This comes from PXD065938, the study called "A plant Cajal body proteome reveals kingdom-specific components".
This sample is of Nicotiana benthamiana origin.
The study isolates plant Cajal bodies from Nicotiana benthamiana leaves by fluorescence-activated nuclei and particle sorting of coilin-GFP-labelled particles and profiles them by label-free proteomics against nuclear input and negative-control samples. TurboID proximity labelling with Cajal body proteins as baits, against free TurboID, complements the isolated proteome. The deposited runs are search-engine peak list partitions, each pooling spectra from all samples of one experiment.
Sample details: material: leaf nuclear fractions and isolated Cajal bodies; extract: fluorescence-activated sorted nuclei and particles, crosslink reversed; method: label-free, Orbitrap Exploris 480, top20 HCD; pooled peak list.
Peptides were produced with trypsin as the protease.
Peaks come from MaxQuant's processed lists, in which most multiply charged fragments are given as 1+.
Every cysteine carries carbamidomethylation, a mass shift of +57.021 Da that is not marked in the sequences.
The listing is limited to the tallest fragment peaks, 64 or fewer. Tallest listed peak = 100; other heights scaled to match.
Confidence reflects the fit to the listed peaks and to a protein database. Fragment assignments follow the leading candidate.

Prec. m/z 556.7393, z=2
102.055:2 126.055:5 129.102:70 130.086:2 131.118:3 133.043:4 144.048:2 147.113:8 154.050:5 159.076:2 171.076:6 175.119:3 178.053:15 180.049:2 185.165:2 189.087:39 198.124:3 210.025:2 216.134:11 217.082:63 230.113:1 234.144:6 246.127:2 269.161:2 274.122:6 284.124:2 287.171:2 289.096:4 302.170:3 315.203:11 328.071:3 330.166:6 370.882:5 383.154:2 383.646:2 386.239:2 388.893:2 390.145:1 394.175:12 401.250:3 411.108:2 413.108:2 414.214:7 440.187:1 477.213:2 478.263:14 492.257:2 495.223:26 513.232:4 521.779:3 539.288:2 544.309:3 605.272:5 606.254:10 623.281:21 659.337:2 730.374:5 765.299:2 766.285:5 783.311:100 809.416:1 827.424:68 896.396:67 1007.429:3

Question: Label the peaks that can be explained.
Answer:
* 147.113 = y1
* 234.144 = y2
* 394.175 = y3
* 495.223 = y4
* 623.281 = y5
* 783.311 = y6
* 896.396 = y7
* 217.082 = b2
* 330.166 = b3
* 129.102 = y1-H2O
* 130.086 = y1-NH3
* 216.134 = y2-H2O
* 477.213 = y4-H2O
* 605.272 = y5-H2O
* 606.254 = y5-NH3
* 765.299 = y6-H2O
* 766.285 = y6-NH3
* 383.154 = y6-H2O++
* 383.646 = y6-NH3++
* 440.187 = y7-NH3++
* 1007.429 = y8-H2O
* 189.087 = a2
* 302.170 = a3
* 230.113 = internal QT
* 246.127 = internal IC-CO
* 274.122 = internal IC
* 289.096 = internal CQ
* 390.145 = internal CQT
* 102.055 = imm(E)
* 133.043 = imm(C(cam))

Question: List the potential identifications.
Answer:
  SEICQTCSK (99%)

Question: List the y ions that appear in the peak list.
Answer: y1, y2, y3, y4, y5, y6 and y7.